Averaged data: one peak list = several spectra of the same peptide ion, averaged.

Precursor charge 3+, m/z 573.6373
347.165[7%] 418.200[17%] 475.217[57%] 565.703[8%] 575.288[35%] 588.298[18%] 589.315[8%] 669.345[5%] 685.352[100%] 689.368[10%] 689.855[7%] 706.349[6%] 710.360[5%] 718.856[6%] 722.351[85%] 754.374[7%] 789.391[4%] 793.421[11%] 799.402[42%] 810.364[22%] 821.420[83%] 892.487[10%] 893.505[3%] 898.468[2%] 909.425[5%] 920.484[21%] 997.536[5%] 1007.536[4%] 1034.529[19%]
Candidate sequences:
1. RGDFVFVVNPLGAN[Deamidated]GR (prob. 99%)
Modified residues: deamidation on N14 | Elemental formula: C77H119N23O22 | Calculated mass: 1717.8900 Da | Cleavages seen: 9 of 15 | Order taken from the database: R1-V5, N14-R16
Peak identities:
685.352: y7
722.351: b6
821.420: b7
475.217: y5
799.402: y8
575.288: b5
920.484: b8
1034.529: b9
588.298: y6
418.200: y4
793.421: a7
892.487: a8
347.165: y3
997.536: y10
893.505: a8 M+1
898.468: y9

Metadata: Species sampled: Zea mays. Precursor fragmentation: CID.